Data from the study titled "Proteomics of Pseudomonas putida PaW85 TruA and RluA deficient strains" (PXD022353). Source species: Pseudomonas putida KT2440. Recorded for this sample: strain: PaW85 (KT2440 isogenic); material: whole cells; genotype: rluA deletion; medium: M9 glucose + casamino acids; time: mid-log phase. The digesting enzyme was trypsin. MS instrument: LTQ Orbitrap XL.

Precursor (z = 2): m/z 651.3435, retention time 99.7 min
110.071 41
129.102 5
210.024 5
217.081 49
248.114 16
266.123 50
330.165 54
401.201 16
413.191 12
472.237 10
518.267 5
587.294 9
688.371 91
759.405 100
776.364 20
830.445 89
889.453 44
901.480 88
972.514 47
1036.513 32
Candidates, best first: {"TDLAAAAGLQTNR": "confident"}
PTMs: none
Chemical formula: C53H92N18O20
Precursor error: -0.8 ppm
Explained intensity: 70%
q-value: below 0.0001
Source protein: Rubredoxin-NAD(+) reductase (alkT, Q88C69)
Stretches of unproven order: T1-D2, G8-L9, Q10-R13
Explained peaks:
  518.267 y4
  688.371 y6
  759.405 y7
  830.445 y8
  901.480 y9
  972.514 y10
  217.081 b2
  330.165 b3
  401.201 b4
  472.237 b5